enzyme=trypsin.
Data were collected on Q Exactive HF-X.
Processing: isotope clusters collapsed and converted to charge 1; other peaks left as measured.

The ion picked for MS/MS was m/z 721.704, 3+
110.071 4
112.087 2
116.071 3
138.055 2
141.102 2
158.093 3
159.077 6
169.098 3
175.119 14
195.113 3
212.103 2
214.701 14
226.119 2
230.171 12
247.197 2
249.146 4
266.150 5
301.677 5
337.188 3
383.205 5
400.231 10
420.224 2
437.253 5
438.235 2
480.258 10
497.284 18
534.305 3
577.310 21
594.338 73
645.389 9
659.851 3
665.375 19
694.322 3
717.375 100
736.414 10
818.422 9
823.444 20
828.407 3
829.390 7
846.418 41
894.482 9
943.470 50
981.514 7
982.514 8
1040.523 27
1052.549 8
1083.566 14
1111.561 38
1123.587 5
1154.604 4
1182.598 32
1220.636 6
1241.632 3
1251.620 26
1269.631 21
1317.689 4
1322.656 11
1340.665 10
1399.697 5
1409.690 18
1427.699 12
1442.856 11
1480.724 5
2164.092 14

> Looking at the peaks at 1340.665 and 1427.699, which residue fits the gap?
Gap: 87.034 | Match: serine (S) | Residue mass: 87.032

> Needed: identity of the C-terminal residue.
Residue: arginine (R).

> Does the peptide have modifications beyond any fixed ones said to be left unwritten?
Yes. Reportable: a TMT 6/10/11-plex tag on the N-terminus.

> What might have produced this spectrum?
(tmt)-RSEDEPPAASASAAPPPQR
Est. probability: 99%

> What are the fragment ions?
[(112.09, "Imm-R-NH3"), (141.10, "int(PA-CO)"), (158.09, "y_1-NH3"), (159.08, "int(AS)"), (169.10, "int(PA)"), (175.12, "y_1"), (195.11, "int(PP)"), (226.12, "int(PQ)"), (230.17, "cleaved tag"), (249.15, "y_4^2"), (266.15, "int(PPA)"), (301.68, "b_3^2"), (337.19, "int(PPAA)"), (383.21, "y_3-NH3"), (400.23, "y_3"), (420.22, "int(PPPQ)"), (480.26, "y_4-NH3"), (497.28, "y_4"), (577.31, "y_5-NH3"), (594.34, "y_5"), (665.38, "y_6"), (717.38, "b_4"), (736.41, "y_7"), (818.42, "a_5"), (823.44, "y_8"), (828.41, "b_5-H2O"), (829.39, "b_5-NH3"), (846.42, "b_5"), (894.48, "y_9"), (943.47, "b_6"), (981.51, "y_10"), (982.51, "y_10 iso1"), (1040.52, "b_7"), (1052.55, "y_11"), (1083.57, "a_8"), (1111.56, "b_8"), (1123.59, "y_12"), (1154.60, "a_9"), (1182.60, "b_9"), (1220.64, "y_13"), (1241.63, "a_10"), (1251.62, "b_10-H2O"), (1269.63, "b_10"), (1317.69, "y_14"), (1322.66, "b_11-H2O"), (1340.67, "b_11"), (1399.70, "a_12"), (1409.69, "b_12-H2O"), (1427.70, "b_12"), (1480.72, "b_13-H2O")]